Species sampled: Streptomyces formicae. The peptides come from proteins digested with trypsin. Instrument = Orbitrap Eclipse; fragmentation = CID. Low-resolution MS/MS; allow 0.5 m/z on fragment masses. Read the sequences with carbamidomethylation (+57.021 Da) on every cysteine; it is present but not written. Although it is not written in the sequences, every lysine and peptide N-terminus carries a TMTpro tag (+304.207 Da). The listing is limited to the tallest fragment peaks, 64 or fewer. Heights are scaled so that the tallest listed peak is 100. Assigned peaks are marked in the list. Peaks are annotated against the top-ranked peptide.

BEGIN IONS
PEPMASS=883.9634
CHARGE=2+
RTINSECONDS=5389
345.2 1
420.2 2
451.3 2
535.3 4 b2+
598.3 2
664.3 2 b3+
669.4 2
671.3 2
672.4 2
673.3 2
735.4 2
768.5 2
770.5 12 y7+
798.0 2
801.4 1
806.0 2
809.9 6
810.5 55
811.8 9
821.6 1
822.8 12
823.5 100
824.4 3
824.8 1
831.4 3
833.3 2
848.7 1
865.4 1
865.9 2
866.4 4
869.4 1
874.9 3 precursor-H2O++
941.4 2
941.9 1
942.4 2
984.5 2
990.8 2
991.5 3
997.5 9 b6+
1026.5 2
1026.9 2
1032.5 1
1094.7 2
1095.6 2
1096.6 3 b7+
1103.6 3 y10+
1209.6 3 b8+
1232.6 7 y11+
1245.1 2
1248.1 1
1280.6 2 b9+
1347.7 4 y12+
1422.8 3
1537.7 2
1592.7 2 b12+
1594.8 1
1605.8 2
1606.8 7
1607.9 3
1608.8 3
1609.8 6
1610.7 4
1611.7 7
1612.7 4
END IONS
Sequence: DDEAFDVIAAQLR
How sure: 90%
Not ruled out: none
Formula: C71[13C]7H124N18[15N]2O26 | Share of listed intensity explained: 16% | Bonds covered: 8 of 12 | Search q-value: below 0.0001 | Source protein: Methylated-DNA--protein-cysteine methyltransferase (KY5_0824, A0A291Q2L0) | Residues the ladder does not order: A4-D6, A10-L12